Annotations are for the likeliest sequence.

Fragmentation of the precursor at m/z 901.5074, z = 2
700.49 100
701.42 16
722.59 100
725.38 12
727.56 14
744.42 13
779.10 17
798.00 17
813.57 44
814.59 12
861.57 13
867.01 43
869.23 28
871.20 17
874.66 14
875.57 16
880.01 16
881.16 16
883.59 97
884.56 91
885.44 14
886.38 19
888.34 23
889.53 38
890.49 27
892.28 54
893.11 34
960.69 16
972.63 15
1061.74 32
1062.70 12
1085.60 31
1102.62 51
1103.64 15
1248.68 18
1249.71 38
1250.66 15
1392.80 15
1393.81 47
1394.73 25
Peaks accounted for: y4 = 700.49; y4 iso1 = 701.42; y11++ = 722.59; y12++ = 779.10; y5 = 813.57; y5 iso1 = 814.59; parent-H2O++ = 892.28; y6 = 960.69; b9-NH3 = 972.63; y7 = 1061.74; y7 iso1 = 1062.70; b10 = 1102.62; b10 iso1 = 1103.64
Proposed peptide: MNLPGEVTFLPLNK(tmt)
Confidence: fairly high
Modified residues: a TMT 6/10/11-plex tag on K14
Formula: C80[13C]4H137N18[15N]O22S
Calculated monoisotopic mass: 1801.0011 Da
Precursor mass error: -0.5 ppm
Bond coverage: 6 of 13
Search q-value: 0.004
Protein match: Structural maintenance of chromosomes protein 3 (SMC3, Q9UQE7)
Protein's organism: Homo sapiens
Neutral mass: 1801.000 Da
Stretches of unproven order: M1-N2, P4-V7, P11-K14

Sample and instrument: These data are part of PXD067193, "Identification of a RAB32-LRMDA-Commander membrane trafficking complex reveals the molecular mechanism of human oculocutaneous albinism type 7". Sample: Homo sapiens. Sample details: material: GFP-trap pulldown from cultured cells; treatment: GFP-trap pull-down; method: TMT 10plex, high-pH fractionated, SPS-MS3, Proteome Discoverer result file. Proteins were proteolysed with trypsin. Fragmentation | CID. Low-resolution MS/MS; allow 0.5 m/z on fragment masses.